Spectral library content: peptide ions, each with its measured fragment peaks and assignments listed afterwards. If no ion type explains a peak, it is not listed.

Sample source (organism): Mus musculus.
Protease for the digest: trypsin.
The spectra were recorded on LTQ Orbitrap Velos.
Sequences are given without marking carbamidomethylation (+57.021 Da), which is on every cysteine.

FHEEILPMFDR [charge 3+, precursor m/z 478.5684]
102.055	6	immonium E
104.053	5	immonium M
110.072	46	immonium H
112.087	6	immonium R-NH3
120.082	48	immonium F
175.117	100	y1+
201.105	30	PM-CO internal
229.100	19	PM internal
235.107	17	FD-CO internal
249.100	5	HE-H2O internal
257.140	12	a2+
259.091	5	EE internal
263.104	7	FD internal
267.107	17	HE internal
273.118	13	y2-NH3+
285.134	89	b2+
290.148	7	y2+
333.157	15	y5++
372.176	7	EEI internal
376.169	5	PMF internal
414.176	53	b3+
420.188	12	y3-NH3+
437.214	48	y3+
509.233	12	HEEI internal
525.211	5	b4-H2O+
543.219	69	b4+
568.254	59	y4+
628.304	16	a5+
648.281	8	y5-NH3+
656.302	29	b5+
665.306	86	y5+
Confidence: 0.99

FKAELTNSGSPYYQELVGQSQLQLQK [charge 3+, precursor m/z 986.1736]
215.139	11	LT internal
216.098	24	TN internal
233.131	38	PY-CO internal
257.162	16	y2-H2O+
261.122	26	PY internal
276.174	15	b2+
292.128	22	YQ internal
329.185	17	KAE internal
370.206	11	QLQ internal
388.256	33	y3+
457.243	13	QSQL internal
498.304	14	y4-H2O+
499.289	25	y4-NH3+
516.318	31	y4+
552.247	21	PYYQ internal
629.399	29	y5+
690.378	13	b6+
757.461	11	y6+
794.377	12	PYYQEL internal
844.485	39	y7+
906.440	9	b16-NH3++
955.526	11	y8-NH3+
1012.527	18	y9-NH3+
1017.502	13	b10-H2O+
1018.501	13	b10-NH3+
1029.565	100	y9+
1035.511	27	b10+
1128.644	41	y10+
1241.708	14	y11+
1295.626	20	b12+
1458.684	9	b13+
Confidence: 0.99